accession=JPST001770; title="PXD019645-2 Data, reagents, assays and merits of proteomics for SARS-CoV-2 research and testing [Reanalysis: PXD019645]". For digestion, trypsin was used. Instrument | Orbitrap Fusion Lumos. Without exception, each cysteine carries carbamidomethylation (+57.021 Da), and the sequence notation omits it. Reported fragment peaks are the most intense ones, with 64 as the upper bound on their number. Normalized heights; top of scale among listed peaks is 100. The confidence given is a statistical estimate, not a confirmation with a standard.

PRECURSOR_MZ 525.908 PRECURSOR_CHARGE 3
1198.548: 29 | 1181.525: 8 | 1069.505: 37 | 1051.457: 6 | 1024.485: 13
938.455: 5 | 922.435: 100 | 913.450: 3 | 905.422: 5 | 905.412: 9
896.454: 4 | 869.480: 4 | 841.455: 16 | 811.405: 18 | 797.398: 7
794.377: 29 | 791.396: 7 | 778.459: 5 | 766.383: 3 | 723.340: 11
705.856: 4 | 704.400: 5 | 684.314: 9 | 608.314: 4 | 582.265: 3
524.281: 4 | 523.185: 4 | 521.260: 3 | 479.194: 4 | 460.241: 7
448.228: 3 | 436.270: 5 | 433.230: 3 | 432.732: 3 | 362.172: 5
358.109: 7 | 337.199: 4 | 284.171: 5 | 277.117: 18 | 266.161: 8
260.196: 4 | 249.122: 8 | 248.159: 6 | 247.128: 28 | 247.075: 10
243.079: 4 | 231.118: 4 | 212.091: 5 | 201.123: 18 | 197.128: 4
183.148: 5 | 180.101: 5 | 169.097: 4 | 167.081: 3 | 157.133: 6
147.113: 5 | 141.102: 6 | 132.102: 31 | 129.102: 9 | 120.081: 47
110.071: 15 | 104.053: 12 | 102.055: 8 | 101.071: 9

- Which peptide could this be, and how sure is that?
  KHAVGDDAQFEMDI, very strong, 99%

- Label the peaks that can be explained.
  y1 at 132.102 | y2 at 247.128 | b2 at 266.161 | b3 at 337.199 | b4 at 436.270 | b6 at 608.314 | b7 at 723.340 | b7(2+) at 362.172 | b8 at 794.377 | b9 at 922.435 | b10 at 1069.505 | b11 at 1198.548 | b9-NH3 at 905.412 | b11-NH3 at 1181.525 | a8 at 766.383 | internal-MD at 247.075 | internal-FE-CO at 249.122 | internal-FE at 277.117 | internal-FEMD at 523.185 | imm. Q at 101.071 | imm. E at 102.055 | imm. M at 104.053 | imm. H at 110.071 | imm. F at 120.081

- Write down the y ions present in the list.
  y1 and y2.

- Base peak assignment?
  Ion: b9. m/z: 922.435. Corresponds to the first 9 residues (KHAVGDDAQ), charge 1+.

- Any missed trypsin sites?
  It contains 1, located after K1.

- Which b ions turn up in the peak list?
  b2, b3, b4, b6, b7, b8, b9, b10 and b11.